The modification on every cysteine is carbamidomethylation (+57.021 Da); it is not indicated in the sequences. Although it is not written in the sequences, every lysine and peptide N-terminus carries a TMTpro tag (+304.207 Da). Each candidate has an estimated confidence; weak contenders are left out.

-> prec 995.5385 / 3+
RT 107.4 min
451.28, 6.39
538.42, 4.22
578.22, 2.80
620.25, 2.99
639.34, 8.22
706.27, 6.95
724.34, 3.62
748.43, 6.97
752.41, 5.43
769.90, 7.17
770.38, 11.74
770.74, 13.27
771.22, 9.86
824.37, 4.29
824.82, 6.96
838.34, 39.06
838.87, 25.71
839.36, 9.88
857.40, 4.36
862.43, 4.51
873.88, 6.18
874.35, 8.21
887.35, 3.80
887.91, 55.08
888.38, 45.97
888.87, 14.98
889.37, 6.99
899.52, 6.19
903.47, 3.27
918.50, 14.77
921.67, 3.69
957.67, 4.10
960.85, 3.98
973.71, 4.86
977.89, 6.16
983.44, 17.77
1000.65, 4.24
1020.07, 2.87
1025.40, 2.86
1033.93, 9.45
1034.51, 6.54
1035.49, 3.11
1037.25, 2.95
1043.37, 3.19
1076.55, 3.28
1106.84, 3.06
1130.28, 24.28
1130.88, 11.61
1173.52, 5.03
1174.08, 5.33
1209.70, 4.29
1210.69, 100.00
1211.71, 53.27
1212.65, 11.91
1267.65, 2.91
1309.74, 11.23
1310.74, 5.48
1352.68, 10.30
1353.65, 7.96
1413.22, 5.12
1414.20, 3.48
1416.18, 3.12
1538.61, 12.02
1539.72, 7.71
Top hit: GSEGAPDTGYLWHVPLTFITSK, 99%
PTMs: only the fixed ones | Formula: C126[13C]14H212N28[15N]4O39 | Precursor error: -0.1 ppm | Explained intensity: 57% | Cleavages seen: 14 of 21 | From protein: Aminopeptidase (ERAP1, A0A1D5Q8U0) | Protein positions: 552-573 | Protein's organism: Macaca mulatta
Fragment ions: 1210.69 is y8 | 887.91 is b14²⁺ | 1211.71 is y8 13C | 838.34 is b13²⁺ | 983.44 is y14²⁺ or y6-NH3 | 918.50 is b7 | 1538.61 is b12 | 1309.74 is y9 | 1352.68 is b11 | 1033.93 is y15²⁺ | 639.34 is y3 | 1353.65 is b11 13C | 1539.72 is b12 13C | 769.90 is b12²⁺ | 706.27 is b5 | 451.28 is y1 | 899.52 is y5 | 1310.74 is y9 13C | 752.41 is y4 | 1173.52 is b19²⁺ | 1000.65 is y6 | 538.42 is y2 | 1076.55 is b9 | 1267.65 is b21²⁺ | 578.22 is b3

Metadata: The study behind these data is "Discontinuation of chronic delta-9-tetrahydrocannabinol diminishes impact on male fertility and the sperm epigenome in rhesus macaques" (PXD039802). The biological source of the sample is Macaca mulatta. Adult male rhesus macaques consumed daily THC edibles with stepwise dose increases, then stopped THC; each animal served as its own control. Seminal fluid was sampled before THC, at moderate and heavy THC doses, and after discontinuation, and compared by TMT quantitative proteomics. Seminal fluid proteins digested on S-Trap micro with trypsin, labelled with TMTpro 18-plex in two plexes with pooled references; 2D reversed-phase fractionation (20 fractions), 140-min LC, Orbitrap Fusion SPS-MS3. Sample details: run type: fraction series; material: seminal fluid; mixed conditions: pre-THC, moderate THC, heavy THC and post-discontinuation samples plus pooled reference. Proteins were proteolysed with trypsin. Spectrometer: Orbitrap Fusion. Low-resolution MS/MS; allow 0.5 m/z on fragment masses.